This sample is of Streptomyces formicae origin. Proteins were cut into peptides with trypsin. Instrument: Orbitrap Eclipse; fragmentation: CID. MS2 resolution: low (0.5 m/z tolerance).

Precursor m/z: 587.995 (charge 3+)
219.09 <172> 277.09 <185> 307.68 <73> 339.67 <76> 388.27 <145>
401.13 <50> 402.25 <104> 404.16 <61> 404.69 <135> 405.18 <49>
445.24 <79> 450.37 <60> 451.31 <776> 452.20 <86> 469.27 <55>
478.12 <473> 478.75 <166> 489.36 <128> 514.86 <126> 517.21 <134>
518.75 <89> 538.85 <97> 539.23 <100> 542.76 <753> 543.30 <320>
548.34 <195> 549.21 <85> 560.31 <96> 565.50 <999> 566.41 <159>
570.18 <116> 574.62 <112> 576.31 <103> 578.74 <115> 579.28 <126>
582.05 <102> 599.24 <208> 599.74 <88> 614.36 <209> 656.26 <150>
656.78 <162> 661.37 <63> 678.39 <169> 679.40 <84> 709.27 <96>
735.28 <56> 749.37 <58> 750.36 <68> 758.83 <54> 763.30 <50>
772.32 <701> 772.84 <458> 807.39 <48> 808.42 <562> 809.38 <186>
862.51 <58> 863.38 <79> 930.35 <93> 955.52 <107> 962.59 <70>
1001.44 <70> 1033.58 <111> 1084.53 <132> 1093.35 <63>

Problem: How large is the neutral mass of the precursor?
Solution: 1760.963 Da. Working: subtract the proton mass 1.00728 from the m/z, then multiply by 3.

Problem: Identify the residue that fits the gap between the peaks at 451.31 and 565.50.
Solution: The peaks are 114.19 apart, matching asparagine (N) with residue mass 114.04.

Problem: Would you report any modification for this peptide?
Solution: Yes. To be listed: a TMTpro tag on the N-terminus and a TMTpro tag on K10.

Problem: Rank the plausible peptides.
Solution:
1. [+304.2071]-SMDAVFELNK[+304.2071], almost certain

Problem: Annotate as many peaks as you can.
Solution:
y3++ 339.67
b5++ 404.69
y1 451.31
y1 13C 452.20
b6++ 478.75
b7++ 542.76
y2-NH3 548.34
y2-NH3 13C 549.21
y2 565.50
y2 13C 566.41
parent-H2O+++ 582.05
b8++ 599.24
b9++ 656.26
y3-NH3 661.37
y3 678.39
y3 13C 679.40
b4 709.27
y4 807.39
b5 808.42
b5 13C 809.38
b6 955.52
b7 1084.53

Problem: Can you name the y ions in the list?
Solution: y1, y2, y3 and y4.

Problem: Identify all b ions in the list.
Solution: b4, b5, b6, b7, b8 and b9.